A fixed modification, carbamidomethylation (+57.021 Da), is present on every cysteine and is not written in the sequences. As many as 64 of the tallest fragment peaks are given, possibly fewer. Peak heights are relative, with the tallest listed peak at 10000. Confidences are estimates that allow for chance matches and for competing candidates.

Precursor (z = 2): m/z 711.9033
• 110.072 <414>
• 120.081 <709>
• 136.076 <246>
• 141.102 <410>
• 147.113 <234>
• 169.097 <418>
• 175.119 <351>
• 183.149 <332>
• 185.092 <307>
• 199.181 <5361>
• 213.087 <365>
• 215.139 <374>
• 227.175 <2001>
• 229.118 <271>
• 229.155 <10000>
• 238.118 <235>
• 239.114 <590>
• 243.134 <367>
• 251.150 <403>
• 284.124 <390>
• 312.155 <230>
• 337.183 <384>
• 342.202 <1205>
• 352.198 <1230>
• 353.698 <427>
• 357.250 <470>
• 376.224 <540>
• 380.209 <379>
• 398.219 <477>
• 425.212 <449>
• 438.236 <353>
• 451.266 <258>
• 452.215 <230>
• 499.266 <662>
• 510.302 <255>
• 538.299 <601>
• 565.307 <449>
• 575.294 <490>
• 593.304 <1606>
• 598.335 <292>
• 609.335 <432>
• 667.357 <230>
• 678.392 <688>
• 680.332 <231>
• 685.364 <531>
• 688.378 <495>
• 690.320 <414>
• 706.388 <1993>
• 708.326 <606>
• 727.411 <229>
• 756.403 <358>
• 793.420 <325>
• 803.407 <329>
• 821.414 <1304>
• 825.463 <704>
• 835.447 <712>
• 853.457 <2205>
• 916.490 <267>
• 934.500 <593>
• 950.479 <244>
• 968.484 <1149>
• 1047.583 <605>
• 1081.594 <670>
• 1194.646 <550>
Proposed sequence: LLDPASVTHLFPL
ID confidence: confident, 99%
Other possibilities: none
Elemental formula: C68H107N15O18; Theoretical neutral mass: 1421.7919 Da; Mass error: +0.1 ppm; Residues whose order the peaks leave open: P4-V7, T8-H9, P12-L13
Peak labels: 110.072 (Imm-H); 120.081 (Imm-F); 141.102 (int(PA-28)); 169.097 (int(PA)); 185.092 (int(DP-28)); 199.181 (a2); 213.087 (int(DP)); 227.175 (b2); 229.118 (int(LD)); 229.155 (y2); 239.114 (int(TH)); 251.150 (int(HL)); 284.124 (int(DPA)); 342.202 (b3); 352.198 (int(THL)); 376.224 (y3); 398.219 (int(HLF)); 425.212 (int(SVTH)); 451.266 (int(VTHL)); 499.266 (int(THLF)); 593.304 (int(PASVTH)); 727.411 (y6); 916.490 (b9-18); 934.500 (b9); 1047.583 (b10); 1194.646 (b11)

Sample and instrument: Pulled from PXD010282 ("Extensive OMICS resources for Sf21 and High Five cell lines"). The study covers Spodoptera frugiperda and Trichoplusia ni. Experimental condition: strain: Sf21; material: cells; extract: tryptic peptides, high pH reversed-phase prefractionated; method: MaxQuant Andromeda peak list, HCD FTMS. Protease for the digest: trypsin. These are deconvoluted peaks, so an ion of higher charge, the precursor included, can appear at its 1+ m/z.